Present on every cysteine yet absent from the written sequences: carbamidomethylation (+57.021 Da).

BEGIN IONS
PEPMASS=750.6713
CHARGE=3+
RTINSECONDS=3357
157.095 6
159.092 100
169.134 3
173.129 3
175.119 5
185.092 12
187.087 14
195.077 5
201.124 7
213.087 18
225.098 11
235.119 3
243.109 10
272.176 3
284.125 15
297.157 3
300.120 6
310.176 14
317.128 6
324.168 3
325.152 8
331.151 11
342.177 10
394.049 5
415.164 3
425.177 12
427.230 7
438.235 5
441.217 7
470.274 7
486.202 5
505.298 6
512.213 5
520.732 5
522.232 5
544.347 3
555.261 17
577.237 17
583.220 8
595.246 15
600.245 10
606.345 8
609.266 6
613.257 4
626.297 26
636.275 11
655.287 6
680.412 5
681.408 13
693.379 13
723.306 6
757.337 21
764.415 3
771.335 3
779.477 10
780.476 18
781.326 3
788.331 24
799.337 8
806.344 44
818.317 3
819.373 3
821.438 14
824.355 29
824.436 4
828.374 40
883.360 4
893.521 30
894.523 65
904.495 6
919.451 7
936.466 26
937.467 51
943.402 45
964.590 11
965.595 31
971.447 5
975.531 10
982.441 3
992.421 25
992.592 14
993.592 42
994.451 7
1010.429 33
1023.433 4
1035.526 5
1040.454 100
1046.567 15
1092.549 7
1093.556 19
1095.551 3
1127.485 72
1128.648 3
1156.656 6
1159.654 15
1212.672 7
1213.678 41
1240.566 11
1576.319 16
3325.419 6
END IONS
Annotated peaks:
310.176	y2 +YK
441.217	y3 +M
555.261	y4 +N
626.297	y5 +A
757.337	y6 +M
828.374	y7 +A
943.402	y8 +D
1040.454	y9 +P
520.732	y9++
1127.485	y10 +S
1240.566	y11 +L
636.275	b6
723.306	b7 +S
824.355	b8 +T
1010.429	b9 +W
609.266	y5-NH3
1023.433	y9-NH3
512.213	y9-NH3++
195.077	b2-NH3
331.151	b3-H2O
806.344	b8-H2O
992.421	b9-H2O
982.441	a9
157.095	SP-CO internal
173.129	LS-CO internal
185.092	SP internal
201.124	LS internal
213.087	PD internal
225.098	HS internal
235.119	PH internal
284.125	PDA internal
300.120	SPD internal
317.128	MAN internal
415.164	PDAM internal
425.177	HSAE internal
486.202	PDAMA internal
522.232	PHSAE internal
600.245	PDAMAN internal
159.092	imm(W)
Best hit: NPHSAESTWLSPDAMANMYK, probability 0.99
Modified residues: none; Precursor mass error: +1.7 ppm; Cleavages seen: 13 of 19; Measured neutral mass: 2248.992 Da; Residues the ladder does not order: N1-E6, Y19-K20

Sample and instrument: The material is from Schistosoma mansoni. Conditions of this sample: material: esophageal fragment; time: adult, 45 days after mouse infection. Digestion: trypsin.